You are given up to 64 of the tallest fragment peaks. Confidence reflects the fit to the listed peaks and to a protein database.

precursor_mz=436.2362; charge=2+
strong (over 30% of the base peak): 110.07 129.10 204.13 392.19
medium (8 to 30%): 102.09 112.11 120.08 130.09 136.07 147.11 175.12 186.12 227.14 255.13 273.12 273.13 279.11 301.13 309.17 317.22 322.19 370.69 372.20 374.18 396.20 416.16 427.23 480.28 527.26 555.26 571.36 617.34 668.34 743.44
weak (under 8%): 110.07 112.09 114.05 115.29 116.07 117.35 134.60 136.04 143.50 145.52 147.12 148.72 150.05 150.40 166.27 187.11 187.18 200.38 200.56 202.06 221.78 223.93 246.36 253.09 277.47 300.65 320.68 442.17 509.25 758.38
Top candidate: [+26.0157]-IDHYLGK
Confidence: medium
Precursor neutral mass: 870.458 Da
Labelled peaks:
392.19	b3
129.10	y1-H2O
204.13	y2
110.07	immonium H
130.09	y1-NH3
227.14	a2
301.13	internal HY
617.34	y5
147.11	y1
555.26	b4
112.11	a1
480.28	y4
136.07	immonium Y
255.13	b2
317.22	y3
374.18	b3-H2O
186.12	y2-H2O
273.13	internal HY-CO
427.23	prec-H2O++
527.26	a4
309.17	y5++
668.34	b5
416.16	internal DHY
253.09	internal DH
187.11	y2-NH3

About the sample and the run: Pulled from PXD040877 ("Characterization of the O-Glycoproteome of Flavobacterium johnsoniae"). The analysed material came from Flavobacterium johnsoniae UW101. The sample: strain: UW101; extract: SDS-PAGE gel bands, trypsin digest. Proteolysis: trypsin. Note that the instrument was Orbitrap Fusion Lumos.